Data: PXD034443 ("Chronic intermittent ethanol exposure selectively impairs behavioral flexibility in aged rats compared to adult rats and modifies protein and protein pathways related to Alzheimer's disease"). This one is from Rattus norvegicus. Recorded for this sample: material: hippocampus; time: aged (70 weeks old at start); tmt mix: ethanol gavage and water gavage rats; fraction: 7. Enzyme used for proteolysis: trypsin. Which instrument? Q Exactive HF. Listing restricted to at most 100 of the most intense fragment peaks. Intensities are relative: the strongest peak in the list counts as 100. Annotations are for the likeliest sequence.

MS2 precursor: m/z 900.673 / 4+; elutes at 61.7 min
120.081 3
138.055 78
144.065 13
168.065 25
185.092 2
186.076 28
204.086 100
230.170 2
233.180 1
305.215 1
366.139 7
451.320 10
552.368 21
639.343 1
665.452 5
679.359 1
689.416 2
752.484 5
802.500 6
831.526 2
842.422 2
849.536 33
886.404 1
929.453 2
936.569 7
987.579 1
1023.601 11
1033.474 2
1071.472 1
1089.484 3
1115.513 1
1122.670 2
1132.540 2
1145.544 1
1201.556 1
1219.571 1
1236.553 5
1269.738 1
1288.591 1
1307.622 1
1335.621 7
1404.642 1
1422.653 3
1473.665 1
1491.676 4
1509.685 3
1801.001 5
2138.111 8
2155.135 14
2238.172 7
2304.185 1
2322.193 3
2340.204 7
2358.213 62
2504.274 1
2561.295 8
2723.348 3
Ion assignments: 451.320 y1, 552.368 y2, 665.452 y3, 752.484 y4, 849.536 y5, 936.569 y6, 1023.601 y7, 1122.670 y8, 1269.738 y9, 639.343 b3, 886.404 b5, 1033.474 b6, 1132.540 b7, 1219.571 b8, 831.526 y5-H2O, 1115.513 b7-NH3, 1201.556 b8-H2O, 1288.591 b9-H2O, 1473.665 b11-NH3, 138.055 HexNAc fragment oxonium, 144.065 HexNAc fragment oxonium, 168.065 HexNAc-2H2O oxonium, 186.076 HexNAc-H2O oxonium, 204.086 HexNAc oxonium, 366.139 HexHexNAc oxonium, 2155.135 Y0, 2358.213 Y1, 2504.274 Y1+Fuc, 2561.295 Y2, 2723.348 Y3, 185.092 int SP, 120.081 imm. F, 305.215 tag ion
Putative IDs:
1) [+304.2071]-GN[+1444.5339]YSC[+57.0215]FVSSPSITK[+304.2071], 90%
Elemental formula: C139[13C]14H245N23[15N]4O68S | Explained intensity: 85% | Backbone bonds with an ion: 10 of 13 | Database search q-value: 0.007 | Source protein: Contactin-1 (Cntn1, Q63198) | Protein positions: 207-220 | Species: Rattus norvegicus | Measured neutral mass: 3598.663 Da | Residues the ladder does not order: G1-Y3, S4-C5